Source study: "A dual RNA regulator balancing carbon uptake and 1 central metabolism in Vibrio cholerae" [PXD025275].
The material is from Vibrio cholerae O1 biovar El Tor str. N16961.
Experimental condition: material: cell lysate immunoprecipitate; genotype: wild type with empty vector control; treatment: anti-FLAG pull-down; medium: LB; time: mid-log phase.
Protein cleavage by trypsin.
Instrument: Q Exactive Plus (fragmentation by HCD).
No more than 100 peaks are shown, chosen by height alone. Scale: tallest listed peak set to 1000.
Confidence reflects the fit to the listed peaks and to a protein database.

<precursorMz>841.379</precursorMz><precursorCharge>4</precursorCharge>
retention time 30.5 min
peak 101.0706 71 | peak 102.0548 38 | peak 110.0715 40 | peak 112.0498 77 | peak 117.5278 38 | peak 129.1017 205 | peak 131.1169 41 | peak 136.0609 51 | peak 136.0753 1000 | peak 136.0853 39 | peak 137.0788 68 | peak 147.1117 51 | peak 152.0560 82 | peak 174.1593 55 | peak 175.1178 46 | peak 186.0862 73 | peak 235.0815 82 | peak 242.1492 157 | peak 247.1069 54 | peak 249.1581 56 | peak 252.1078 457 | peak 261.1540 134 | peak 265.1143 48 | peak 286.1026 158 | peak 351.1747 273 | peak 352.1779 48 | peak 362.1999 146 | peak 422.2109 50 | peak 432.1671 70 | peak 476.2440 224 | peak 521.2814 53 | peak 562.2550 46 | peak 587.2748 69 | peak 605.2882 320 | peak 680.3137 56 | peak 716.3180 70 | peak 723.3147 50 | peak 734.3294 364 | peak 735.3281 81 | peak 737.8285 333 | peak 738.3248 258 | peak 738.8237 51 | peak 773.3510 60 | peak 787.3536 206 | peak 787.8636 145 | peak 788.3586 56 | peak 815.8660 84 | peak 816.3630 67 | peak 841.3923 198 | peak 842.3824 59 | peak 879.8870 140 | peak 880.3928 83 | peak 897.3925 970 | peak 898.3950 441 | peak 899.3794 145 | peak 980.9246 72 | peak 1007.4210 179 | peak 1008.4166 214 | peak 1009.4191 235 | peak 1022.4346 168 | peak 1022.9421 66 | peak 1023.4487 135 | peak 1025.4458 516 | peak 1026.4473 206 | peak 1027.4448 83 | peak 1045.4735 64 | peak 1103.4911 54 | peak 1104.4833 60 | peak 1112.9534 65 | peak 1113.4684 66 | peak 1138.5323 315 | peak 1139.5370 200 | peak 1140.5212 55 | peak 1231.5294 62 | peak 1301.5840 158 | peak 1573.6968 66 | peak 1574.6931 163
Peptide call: NHVAVSHQGDWQDVGQSDTYLQYEENTNK
Chance of being right: 0.99
Lower-ranked matches: none close
Modifications: none
Formula: C143H208N42O53
Matched intensity: 83%
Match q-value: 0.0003
Protein match: Iron-regulated outer membrane virulence protein (irgA, P0C6R0)
Residues: 282-310
Order not fixed by the main ion series: N1-H2, S6-D10, W11-Q12, S17-D18
Identified fragments:
| m/z | ion |
|---|---|
| 101.0706 | imm(Q) |
| 102.0548 | imm(E) |
| 110.0715 | imm(H) |
| 129.1017 | y1-H2O |
| 136.0753 | imm(Y) |
| 137.0788 | imm(Y) isotope |
| 147.1117 | y1 |
| 186.0862 | int(QG) |
| 235.0815 | b2-NH3 |
| 242.1492 | int(LQ) |
| 247.1069 | int(TY-H2O) |
| 252.1078 | b2 |
| 261.1540 | y2 |
| 265.1143 | int(TY) |
| 351.1747 | b3 |
| 352.1779 | b3 isotope |
| 362.1999 | y3 |
| 422.2109 | b4 |
| 432.1671 | int(QSDT) |
| 476.2440 | y4 |
| 521.2814 | b5 |
| 587.2748 | y5-H2O |
| 605.2882 | y5 |
| 680.3137 | b12 2+ |
| 716.3180 | y6-H2O |
| 734.3294 | y6 |
| 735.3281 | y6 isotope |
| 737.8285 | b13 2+ |
| 738.3248 | b13 2+ isotope |
| 738.8237 | b13 2+ 2nd isotope |
| 787.3536 | b14 2+ |
| 815.8660 | b15 2+ |
| 816.3630 | b15 2+ isotope |
| 879.8870 | b16 2+ |
| 880.3928 | b16 2+ isotope |
| 897.3925 | y7 |
| 898.3950 | y7 isotope |
| 980.9246 | b18 2+ |
| 1007.4210 | y8-H2O |
| 1008.4166 | y8-NH3 |
| 1009.4191 | y8-NH3 isotope |
| 1022.4346 | b19-H2O 2+ |
| 1022.9421 | b19-H2O 2+ isotope |
| 1023.4487 | b19-H2O 2+ 2nd isotope |
| 1025.4458 | y8 |
| 1026.4473 | y8 isotope |
| 1027.4448 | y8 2nd isotope |
| 1045.4735 | b10 |
| 1138.5323 | y9 |
| 1139.5370 | y9 isotope |
| 1301.5840 | y10 |
| 1573.6968 | b14 |